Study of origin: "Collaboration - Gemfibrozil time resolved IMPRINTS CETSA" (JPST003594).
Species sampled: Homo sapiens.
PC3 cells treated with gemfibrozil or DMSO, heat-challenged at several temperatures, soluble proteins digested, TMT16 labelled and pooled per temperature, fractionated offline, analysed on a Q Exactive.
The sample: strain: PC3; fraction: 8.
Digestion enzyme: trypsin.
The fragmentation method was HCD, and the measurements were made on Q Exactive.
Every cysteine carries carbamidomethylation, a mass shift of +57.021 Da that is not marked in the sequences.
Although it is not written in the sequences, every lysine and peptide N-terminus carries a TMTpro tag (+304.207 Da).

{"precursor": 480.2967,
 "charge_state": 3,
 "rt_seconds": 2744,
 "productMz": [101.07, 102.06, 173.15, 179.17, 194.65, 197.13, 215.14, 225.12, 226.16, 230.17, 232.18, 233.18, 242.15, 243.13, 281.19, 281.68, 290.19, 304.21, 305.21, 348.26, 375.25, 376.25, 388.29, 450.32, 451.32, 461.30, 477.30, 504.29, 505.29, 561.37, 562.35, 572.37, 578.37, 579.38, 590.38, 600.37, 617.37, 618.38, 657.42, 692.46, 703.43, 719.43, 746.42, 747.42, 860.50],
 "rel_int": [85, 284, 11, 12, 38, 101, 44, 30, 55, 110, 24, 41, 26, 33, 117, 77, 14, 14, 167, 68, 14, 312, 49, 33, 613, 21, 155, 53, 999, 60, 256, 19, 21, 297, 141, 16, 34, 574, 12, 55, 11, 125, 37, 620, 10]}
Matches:
1. AELEIQK	90%
2. AELELQK	5%
PTMs: only the fixed ones
Theoretical neutral mass: 1437.8688 Da
Order not fixed by the main ion series: none
Annotation (top candidate):
b2	505.29
b4	747.42
y1	451.32
b3	618.38
b1	376.25
y2	579.38
imm. E	102.06
y2-NH3	562.35
intact tag	305.21
a2	477.30
a3	590.38
a4	719.43
imm. Q	101.07
y2-NH3++	281.68
a1	348.26
y2-H2O	561.37
y1++	226.16
y3	692.46
internal EL-CO	215.14
internal EL	243.13
internal EL-H2O	225.12
internal IQ	242.15
b3-H2O	600.37
y2++	290.19
b5	860.50